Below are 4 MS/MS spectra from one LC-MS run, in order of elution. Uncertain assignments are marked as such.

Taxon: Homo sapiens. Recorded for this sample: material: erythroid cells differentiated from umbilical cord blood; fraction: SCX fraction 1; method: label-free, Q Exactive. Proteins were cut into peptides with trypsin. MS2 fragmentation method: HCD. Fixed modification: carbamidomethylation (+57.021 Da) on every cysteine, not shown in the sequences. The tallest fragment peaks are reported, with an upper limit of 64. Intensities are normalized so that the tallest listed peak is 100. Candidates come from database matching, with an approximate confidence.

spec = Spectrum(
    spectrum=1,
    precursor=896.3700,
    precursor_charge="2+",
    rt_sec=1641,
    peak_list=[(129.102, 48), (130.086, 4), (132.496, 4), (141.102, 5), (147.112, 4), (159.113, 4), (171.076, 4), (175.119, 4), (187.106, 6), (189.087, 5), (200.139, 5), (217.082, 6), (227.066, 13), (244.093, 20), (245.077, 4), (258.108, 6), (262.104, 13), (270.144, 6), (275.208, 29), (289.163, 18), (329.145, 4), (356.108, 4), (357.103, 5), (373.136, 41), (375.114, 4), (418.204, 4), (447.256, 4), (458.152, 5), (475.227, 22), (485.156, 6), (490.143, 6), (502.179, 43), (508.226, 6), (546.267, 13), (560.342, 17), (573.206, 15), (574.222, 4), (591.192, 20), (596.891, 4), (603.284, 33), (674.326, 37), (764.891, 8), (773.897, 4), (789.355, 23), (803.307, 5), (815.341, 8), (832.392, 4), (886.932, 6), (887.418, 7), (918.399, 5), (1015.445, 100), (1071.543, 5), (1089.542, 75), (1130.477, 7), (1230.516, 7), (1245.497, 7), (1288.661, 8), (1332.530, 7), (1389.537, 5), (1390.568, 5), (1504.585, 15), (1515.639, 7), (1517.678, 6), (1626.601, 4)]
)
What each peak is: {"1015.445": "y10+", "373.136": "int EDAG", "674.326": "y7+", "603.284": "y6+", "789.355": "y8+", "475.227": "y4+", "244.093": "int DAG", "289.163": "y2+", "1504.585": "y15+", "546.267": "y5+", "1245.497": "y12+", "1130.477": "y11+", "1332.530": "y13+", "187.106": "b2+", "508.226": "y10++", "258.108": "int AGE", "270.144": "b3-H2O+", "803.307": "y16++", "1389.537": "y14+", "918.399": "y9+", "375.114": "int N[Deamidated]GSD", "175.119": "y1+", "418.204": "y3+", "159.113": "a2+"}
What it could be:
* VSTN[Deamidated]GSDDPEDAGAGENR, probability 99%
Bond coverage: 16 of 17
Protein match: E3 ubiquitin-protein ligase Itchy homolog (ITCH, Q96J02)
Protein positions: 216-233

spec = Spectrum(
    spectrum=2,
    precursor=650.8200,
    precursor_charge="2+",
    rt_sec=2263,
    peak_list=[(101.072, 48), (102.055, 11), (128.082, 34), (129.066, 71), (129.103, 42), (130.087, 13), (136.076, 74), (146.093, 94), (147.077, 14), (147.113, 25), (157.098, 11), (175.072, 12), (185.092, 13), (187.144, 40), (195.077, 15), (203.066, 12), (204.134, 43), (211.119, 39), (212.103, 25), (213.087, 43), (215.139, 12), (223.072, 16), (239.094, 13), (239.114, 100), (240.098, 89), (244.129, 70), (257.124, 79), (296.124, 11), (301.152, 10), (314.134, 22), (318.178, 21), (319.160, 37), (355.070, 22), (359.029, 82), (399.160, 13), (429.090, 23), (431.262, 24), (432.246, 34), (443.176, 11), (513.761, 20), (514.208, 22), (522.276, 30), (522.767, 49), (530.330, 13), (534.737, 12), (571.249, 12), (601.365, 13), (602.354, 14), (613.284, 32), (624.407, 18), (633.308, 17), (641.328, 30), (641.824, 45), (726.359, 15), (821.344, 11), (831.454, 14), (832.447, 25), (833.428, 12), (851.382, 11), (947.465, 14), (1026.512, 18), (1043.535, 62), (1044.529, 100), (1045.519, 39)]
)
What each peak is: {"239.114": "b2-H2O+", "1044.529": "y10+", "240.098": "b2-NH3+", "257.124": "b2+", "522.767": "y10++", "101.072": "a1+", "641.824": "precursor-H2O++", "204.134": "y2+", "129.103": "y1-H2O+", "319.160": "y3+", "432.246": "y4+", "613.284": "int PDTEAV", "147.113": "y1+", "832.447": "y8+", "314.134": "int PDT", "513.761": "y10-H2O++", "1026.512": "y10-H2O+", "602.354": "y6+", "947.465": "y9+", "130.087": "y1-NH3+", "102.055": "imm E", "296.124": "int PDT-H2O", "851.382": "b8-H2O+", "443.176": "int PDTE", "301.152": "y3-H2O+"}
What it could be:
* QQPDTEAVLN[Deamidated]GK, probability 98%
Bond coverage: 8 of 11
Protein match: Methylosome subunit pICln (CLNS1A, P54105)
Protein positions: 19-30

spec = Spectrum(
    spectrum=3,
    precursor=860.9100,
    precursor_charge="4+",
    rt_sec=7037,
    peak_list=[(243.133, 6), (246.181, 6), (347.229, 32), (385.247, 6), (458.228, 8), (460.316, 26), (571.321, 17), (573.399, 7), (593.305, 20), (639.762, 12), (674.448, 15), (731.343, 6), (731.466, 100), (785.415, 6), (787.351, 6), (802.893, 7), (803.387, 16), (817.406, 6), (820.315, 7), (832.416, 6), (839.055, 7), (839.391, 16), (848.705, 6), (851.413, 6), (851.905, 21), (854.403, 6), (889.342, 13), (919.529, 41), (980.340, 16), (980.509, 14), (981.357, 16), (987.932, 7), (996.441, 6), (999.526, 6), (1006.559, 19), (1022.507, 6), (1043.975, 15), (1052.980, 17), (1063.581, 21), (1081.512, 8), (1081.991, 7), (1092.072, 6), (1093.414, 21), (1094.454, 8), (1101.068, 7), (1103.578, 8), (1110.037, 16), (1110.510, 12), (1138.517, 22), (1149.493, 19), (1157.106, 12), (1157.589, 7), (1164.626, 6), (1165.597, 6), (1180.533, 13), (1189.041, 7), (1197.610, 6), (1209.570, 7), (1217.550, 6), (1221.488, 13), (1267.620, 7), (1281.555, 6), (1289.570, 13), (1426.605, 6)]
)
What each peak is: {"731.466": "y7+", "919.529": "y9+", "347.229": "y3+", "460.316": "y4+", "1138.517": "b21++", "1093.414": "b9+", "1063.581": "y11+", "1006.559": "y10+", "1052.980": "b18++", "980.340": "b8+", "674.448": "y6+", "1043.975": "b18-H2O++", "1289.570": "b25++", "1180.533": "b22-NH3++", "1221.488": "b10+", "639.762": "b11++", "458.228": "b4+", "820.315": "b7+", "1189.041": "b22++", "573.399": "y5+", "987.932": "b17-NH3++", "1101.068": "y23-H2O++", "385.247": "int GTLL", "999.526": "y21-NH3++", "1217.550": "b23++", "1164.626": "y12+", "1165.597": "y24-NH3++", "996.441": "b17++"}
What it could be:
* KEAESCDCLQGFQLTHSLGGGTGSGMGTLLLSK picked at isotope +1, probability 90%
Bond coverage: 18 of 32

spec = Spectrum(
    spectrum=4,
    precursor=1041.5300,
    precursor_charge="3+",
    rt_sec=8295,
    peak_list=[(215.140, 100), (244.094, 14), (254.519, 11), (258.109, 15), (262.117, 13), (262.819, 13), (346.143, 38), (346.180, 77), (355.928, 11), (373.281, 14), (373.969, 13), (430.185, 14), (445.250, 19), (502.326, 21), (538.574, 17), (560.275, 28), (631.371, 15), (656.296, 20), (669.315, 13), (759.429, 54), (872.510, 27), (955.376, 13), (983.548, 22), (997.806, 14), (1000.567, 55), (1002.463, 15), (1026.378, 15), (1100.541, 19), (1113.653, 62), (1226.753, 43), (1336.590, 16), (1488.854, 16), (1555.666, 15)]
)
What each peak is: {"215.140": "b2+", "346.180": "b3+", "1113.653": "y9+", "1000.567": "y8+", "759.429": "y6+", "1226.753": "y10+", "346.143": "int MVD", "560.275": "b5+", "872.510": "y7+", "983.548": "y8-NH3+", "502.326": "y4+", "445.250": "b4+", "1100.541": "b10+", "631.371": "y5+", "258.109": "int QE", "373.281": "y3+", "244.094": "int EN", "262.117": "int NF"}
What it could be:
* TLMVDPSQEVQENYNFLLQLQEELLK picked at isotope +1, probability 40%
* TLMVDPSQEVQENYN[Deamidated]FLLQLQEELLK, probability 25%
* TLMVDPSQEVQEN[Deamidated]YNFLLQLQEELLK, probability 10%
* TLMVDPSQ[Deamidated]EVQENYNFLLQLQEELLK, probability 5%
Protein match: FACT complex subunit SPT16 (SUPT16H, Q9Y5B9)
Protein positions: 289-314